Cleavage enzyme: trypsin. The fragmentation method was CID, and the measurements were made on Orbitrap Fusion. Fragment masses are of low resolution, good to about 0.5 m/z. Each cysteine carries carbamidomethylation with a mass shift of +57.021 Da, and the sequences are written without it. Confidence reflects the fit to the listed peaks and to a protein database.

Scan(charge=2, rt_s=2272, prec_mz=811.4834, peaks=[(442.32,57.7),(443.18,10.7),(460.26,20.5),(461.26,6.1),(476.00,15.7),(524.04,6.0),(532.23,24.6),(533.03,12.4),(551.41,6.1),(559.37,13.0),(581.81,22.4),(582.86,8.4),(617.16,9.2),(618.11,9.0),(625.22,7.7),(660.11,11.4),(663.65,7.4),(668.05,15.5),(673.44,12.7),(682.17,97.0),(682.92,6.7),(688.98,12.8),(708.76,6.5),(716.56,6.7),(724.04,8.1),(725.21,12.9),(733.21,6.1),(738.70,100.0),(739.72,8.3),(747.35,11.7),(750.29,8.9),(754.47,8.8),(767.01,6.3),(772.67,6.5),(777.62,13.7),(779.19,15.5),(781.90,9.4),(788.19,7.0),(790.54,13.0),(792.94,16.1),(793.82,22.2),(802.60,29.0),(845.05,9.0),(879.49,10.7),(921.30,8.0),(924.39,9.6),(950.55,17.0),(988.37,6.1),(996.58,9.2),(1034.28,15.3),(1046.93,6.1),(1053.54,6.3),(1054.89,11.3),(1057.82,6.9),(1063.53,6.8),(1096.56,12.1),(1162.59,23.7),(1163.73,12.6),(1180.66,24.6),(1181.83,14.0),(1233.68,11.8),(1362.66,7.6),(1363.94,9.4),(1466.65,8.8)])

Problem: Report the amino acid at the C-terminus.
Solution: Lysine (K)

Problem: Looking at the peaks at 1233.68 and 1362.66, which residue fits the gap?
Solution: Spacing 128.98 -> glutamate (E), residue mass 129.04.

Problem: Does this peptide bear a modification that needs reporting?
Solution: No modification to report.

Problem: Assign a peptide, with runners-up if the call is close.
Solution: RGIDKATHAIVAELK
Confidence: firm

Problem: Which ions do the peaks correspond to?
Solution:
442.32  b(4)
443.18  b(4)+i
460.26  y(4)
461.26  y(4)+i
476.00  b(9)^2
559.37  y(5)
581.81  b(11)^2 or y(11)-H2O^2
682.17  b(13)^2
738.70  b(14)^2
802.60  precursor-H2O^2
879.49  b(8)
950.55  b(9)
1063.53  b(10)
1162.59  b(11)
1180.66  y(11)
1181.83  y(11)+i
1233.68  b(12)
1362.66  b(13)